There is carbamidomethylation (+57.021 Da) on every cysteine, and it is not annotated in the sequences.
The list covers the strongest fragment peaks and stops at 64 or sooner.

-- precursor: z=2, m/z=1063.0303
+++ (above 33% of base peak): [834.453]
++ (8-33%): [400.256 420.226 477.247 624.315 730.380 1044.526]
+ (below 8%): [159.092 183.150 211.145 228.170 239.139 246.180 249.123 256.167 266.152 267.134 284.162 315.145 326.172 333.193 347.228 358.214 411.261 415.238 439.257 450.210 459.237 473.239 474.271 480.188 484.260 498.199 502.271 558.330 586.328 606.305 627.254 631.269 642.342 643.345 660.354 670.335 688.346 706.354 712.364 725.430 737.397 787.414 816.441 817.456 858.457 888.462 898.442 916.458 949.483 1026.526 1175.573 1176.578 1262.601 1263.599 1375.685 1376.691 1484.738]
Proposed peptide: WQINVDVQHFAPDEVTVK (tentative, 50%)
Precursor neutral mass: 2124.046 Da
Interpreted peaks:
ion	m/z
b5-NH3	624.32
imm. W	159.09
b2	315.15
y7	787.41
y2	246.18
y2-H2O	228.17
y3	347.23
y13	1484.74
y8	858.46

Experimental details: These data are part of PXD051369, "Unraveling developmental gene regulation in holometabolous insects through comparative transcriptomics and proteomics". organism=Bombyx mori. Sample conditions: material: whole animal; time: pupa, day 3 post-pupation; stage: pupa. Digestion of the proteins employed trypsin. Setup: Orbitrap Exploris 480, HCD.